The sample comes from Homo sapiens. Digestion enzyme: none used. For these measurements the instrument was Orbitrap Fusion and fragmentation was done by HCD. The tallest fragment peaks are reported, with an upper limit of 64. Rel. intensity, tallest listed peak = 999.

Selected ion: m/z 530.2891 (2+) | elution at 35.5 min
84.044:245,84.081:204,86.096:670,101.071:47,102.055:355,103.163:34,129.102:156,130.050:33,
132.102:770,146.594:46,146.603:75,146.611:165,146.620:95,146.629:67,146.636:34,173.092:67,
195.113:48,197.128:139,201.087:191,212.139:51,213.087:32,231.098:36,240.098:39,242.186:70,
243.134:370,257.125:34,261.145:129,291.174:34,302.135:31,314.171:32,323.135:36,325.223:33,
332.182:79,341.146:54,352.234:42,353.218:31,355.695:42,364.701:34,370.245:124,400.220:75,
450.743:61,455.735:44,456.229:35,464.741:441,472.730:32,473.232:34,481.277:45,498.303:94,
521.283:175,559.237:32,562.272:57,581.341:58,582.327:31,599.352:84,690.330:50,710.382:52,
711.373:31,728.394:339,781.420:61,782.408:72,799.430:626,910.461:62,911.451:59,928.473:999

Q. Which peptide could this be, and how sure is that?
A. KLQQTEAEL
ID confidence: 99%

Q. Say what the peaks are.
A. 84.044 (imm. E-H2O), 84.081 (imm. K-NH3), 86.096 (imm. L/I), 101.071 (imm. Q), 102.055 (imm. E), 132.102 (y1), 173.092 (internal EA-CO), 201.087 (internal EA), 213.087 (internal TE-H2O), 231.098 (internal TE), 242.186 (b2), 243.134 (y2-H2O), 257.125 (internal QQ), 261.145 (y2), 291.174 (b5-H2O²⁺), 302.135 (internal TEA), 314.171 (y3-H2O), 332.182 (y3), 352.234 (b3-H2O), 353.218 (b3-NH3), 355.695 (b6-H2O²⁺), 364.701 (b6²⁺), 370.245 (b3), 400.220 (b7²⁺), 455.735 (b8-H2O²⁺), 456.229 (b8-NH3²⁺), 464.741 (b8²⁺), 481.277 (b4-NH3), 498.303 (b4), 521.283 (p-H2O²⁺), 562.272 (y5), 581.341 (b5-H2O), 582.327 (b5-NH3), 599.352 (b5), 690.330 (y6), 710.382 (b6-H2O), 711.373 (b6-NH3), 728.394 (b6), 781.420 (b7-H2O), 782.408 (b7-NH3), 799.430 (b7), 910.461 (b8-H2O), 911.451 (b8-NH3), 928.473 (b8)

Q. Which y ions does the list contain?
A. y1, y2, y3, y5 and y6.

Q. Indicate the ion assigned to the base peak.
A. The ion at m/z 928.473 is b8, corresponding to the first 8 residues (KLQQTEAE), charge 1+.